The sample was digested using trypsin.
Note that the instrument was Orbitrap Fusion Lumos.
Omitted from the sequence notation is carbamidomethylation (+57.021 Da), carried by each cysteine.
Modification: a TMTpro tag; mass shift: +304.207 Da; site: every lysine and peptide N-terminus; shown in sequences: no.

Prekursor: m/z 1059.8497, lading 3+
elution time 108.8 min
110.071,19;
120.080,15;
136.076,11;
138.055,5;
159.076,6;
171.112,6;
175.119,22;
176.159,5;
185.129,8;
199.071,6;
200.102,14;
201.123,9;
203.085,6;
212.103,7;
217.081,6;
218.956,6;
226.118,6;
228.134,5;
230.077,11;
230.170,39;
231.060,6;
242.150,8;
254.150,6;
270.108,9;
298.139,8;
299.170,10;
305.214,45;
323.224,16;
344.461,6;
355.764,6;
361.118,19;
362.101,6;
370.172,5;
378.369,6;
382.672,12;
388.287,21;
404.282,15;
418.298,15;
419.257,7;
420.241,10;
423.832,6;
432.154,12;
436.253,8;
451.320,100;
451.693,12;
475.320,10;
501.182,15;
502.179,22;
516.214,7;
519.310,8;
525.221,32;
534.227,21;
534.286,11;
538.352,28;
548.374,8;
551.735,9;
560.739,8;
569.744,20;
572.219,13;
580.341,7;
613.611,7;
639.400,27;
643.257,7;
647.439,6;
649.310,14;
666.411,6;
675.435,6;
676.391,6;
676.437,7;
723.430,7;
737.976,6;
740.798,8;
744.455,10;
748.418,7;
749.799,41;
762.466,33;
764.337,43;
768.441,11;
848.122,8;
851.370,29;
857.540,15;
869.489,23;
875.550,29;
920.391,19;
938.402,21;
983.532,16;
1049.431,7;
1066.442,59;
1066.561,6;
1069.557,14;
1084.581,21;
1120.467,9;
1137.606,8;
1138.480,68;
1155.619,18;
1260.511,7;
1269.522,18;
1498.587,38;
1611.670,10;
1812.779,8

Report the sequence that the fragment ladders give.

The precursor m/z of 1059.8497 at charge 3+ translates to a neutral mass of 3176.527 Da.

y ions, from the C-terminus, starting at water plus a proton (19.018):
y1 451.320: +432.302 = K(+304.21)
y2 538.352: +87.032 = S
y3 639.400: +101.048 = T
y4 768.441: +129.041 = E
y5 869.489: +101.048 = T
y6 983.532: +114.043 = N
y7 1084.581: +101.049 = T
y8 1155.619: +71.038 = A
Remaining mass between the last y ion and MH+: 2021.92 = a gap, left open

The b series is read from the N-terminus and starts from a proton (1.007):
b1 419.257: +418.250 = N with the terminal +304.21
b2 534.286: +115.029 = D
b3 649.310: +115.024 = D
b4 764.337: +115.027 = D
b5 851.370: +87.033 = S
b6 938.402: +87.032 = S
b8 1138.480: +200.078 = a gap (could be A + E, in either order)
b9 1269.522: +131.042 = M
b11 1498.587: +229.065 = a gap (could be D + N, in either order)
b12 1611.670: +113.083 = L/I

From b 1611.670, y 1155.619 and the neutral mass: 411.25 = a gap, left open

Sequence with mass gaps: NDDDSS{200.078}M{229.065}L{411.25}ATNTETSK. Read L as L or I.

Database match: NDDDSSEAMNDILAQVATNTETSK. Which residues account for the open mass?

200.078 Da is EA, whose residues add up to 200.080.
229.065 Da is ND, whose residues add up to 229.070.
411.25 Da is LAQV, whose residues add up to 411.248.
Peptide mass: 3176.528 Da (calculated).

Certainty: firm, 99%
Peaks accounted for: 451.320 is y1 +K; 538.352 is y2 +S; 639.400 is y3 +T; 768.441 is y4 +E; 869.489 is y5 +T; 983.532 is y6 +N; 1084.581 is y7 +T; 1155.619 is y8 +A; 419.257 is b1 +N; 534.286 is b2 +D; 649.310 is b3 +D; 764.337 is b4 +D; 851.370 is b5 +S; 938.402 is b6 +S; 1138.480 is b8 +EA; 1269.522 is b9 +M; 1498.587 is b11 +ND; 1611.670 is b12 +I; 1066.561 is y7-18; 1137.606 is y8-18; 920.391 is b6-18; 1049.431 is b7-18; 1120.467 is b8-18; 299.170 is int(AQV); 361.118 is int(MND); 432.154 is int(AMND); 305.214 is cleaved tag